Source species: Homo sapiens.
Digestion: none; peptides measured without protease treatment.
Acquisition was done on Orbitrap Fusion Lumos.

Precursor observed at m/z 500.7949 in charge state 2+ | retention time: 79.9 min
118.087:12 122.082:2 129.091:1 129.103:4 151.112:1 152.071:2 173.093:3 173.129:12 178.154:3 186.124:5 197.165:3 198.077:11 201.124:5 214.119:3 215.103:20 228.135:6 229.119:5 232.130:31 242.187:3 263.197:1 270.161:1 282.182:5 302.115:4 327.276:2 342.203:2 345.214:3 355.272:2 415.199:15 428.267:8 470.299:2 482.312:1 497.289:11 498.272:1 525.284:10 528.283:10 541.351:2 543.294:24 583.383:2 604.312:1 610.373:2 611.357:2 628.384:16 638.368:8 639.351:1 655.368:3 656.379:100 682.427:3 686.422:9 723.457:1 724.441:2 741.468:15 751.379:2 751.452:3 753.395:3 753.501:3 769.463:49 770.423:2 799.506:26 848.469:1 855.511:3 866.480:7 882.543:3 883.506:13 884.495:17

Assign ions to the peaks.
y(1)+ 118.087, int(DI-CO) 201.124, y(2)-H2O+ 214.119, y(2)-NH3+ 215.103, int(IN) 228.135, int(DI) 229.119, y(2)+ 232.130, b(2)+ 242.187, int(WD) 302.115, int(DII) 342.203, y(3)+ 345.214, int(LWD) 415.199, b(3)+ 428.267, b(4)-H2O+ 525.284, int(LWDI) 528.283, b(4)+ 543.294, a(5)+ 628.384, b(5)-H2O+ 638.368, b(5)-NH3+ 639.351, b(5)+ 656.379, a(6)+ 741.468, b(6)-H2O+ 751.452, b(6)+ 769.463, a(7)+ 855.511, b(7)-NH3+ 866.480, b(7)+ 883.506

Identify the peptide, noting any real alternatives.
- KLWDIINV | high

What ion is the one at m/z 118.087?
m/z 118.087 is due to y(1)+, that is, the last residue (V), charge 1+.